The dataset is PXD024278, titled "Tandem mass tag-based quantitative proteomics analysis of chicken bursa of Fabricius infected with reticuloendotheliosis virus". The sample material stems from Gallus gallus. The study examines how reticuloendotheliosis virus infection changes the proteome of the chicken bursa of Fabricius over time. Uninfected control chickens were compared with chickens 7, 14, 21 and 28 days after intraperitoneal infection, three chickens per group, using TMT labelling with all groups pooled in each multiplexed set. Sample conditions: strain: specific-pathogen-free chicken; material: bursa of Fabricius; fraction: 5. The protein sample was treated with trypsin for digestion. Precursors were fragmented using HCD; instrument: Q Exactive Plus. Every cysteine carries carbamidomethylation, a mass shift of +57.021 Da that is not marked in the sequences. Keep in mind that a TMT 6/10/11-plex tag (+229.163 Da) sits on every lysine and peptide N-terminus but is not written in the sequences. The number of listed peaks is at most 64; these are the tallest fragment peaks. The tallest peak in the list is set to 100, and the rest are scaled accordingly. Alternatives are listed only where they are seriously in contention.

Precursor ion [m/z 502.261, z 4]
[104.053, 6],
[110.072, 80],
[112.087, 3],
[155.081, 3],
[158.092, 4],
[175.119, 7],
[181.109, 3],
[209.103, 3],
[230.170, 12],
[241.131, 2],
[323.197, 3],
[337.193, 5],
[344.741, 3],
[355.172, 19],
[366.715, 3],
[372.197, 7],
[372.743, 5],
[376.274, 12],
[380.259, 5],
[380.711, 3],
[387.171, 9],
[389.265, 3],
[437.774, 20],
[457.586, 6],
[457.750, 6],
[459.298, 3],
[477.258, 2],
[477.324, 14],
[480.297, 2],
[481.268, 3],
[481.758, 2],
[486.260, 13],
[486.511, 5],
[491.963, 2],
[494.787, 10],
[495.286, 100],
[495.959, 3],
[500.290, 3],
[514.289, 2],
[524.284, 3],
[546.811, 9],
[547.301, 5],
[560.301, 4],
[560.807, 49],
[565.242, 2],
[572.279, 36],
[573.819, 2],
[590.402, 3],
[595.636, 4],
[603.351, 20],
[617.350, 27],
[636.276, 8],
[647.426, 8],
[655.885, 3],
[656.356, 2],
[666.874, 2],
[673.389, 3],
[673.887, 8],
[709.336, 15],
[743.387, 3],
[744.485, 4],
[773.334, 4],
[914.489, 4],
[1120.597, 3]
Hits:
  KTAN[Deamidated]DMIHAENM[Oxidation]R | very strong
Chemical formula: C77[13C]8H142N22[15N]2O27S2; Calculated monoisotopic mass: 2005.0127 Da; Explained intensity: 72%; Bonds covered: 10 of 12; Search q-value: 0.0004; From protein: Moesin (MSN, A0A1D5NYK7); Residues: 541-553; Measured neutral mass: 2005.015 Da; Order not shown by the fragments: K1-T2, N11-M12
Matched peaks:
104.053  imm. M
110.072  imm. H
112.087  imm. R-NH3
158.092  y1-NH3
175.119  y1
181.109  internal HA-CO
209.103  internal HA
230.170  whole tag
344.741  b2²⁺
355.172  y6-CH4SO²⁺
372.197  y3-CH4SO
380.259  b3²⁺
387.171  y6²⁺
437.774  b4²⁺
457.586  b8³⁺
481.268  b9³⁺
486.260  precursor-CH4SO⁴⁺
486.511  precursor-CH4SO⁴⁺+i
495.286  b5²⁺
524.284  b10³⁺
560.807  b6²⁺
565.242  y4
572.279  y5-CH4SO
617.350  b7²⁺
636.276  y5
709.336  y6-CH4SO
773.334  y6
1120.597  b6